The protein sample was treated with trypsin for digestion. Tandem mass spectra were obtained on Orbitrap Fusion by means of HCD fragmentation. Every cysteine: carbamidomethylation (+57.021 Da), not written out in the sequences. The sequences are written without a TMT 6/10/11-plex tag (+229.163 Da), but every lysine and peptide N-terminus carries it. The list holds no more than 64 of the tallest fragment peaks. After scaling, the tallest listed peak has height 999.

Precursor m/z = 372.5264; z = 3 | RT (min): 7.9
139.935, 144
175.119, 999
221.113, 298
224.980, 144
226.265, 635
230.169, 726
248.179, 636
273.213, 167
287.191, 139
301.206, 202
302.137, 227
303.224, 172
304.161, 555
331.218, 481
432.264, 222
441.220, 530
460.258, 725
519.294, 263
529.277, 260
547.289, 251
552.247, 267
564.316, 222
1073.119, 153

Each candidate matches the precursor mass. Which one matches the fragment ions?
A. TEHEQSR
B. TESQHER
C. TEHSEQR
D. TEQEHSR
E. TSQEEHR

Answer: B

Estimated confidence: 0.99
Peak identities:
- 175.119: y1
- 230.169: whole tag
- 460.258: b2
- 304.161: y2
- 441.220: y3
- 331.218: b1
- 221.113: y3++
- 552.247: y4-NH3
- 519.294: a3
- 529.277: b3-H2O
- 547.289: b3
- 432.264: a2
- 303.224: a1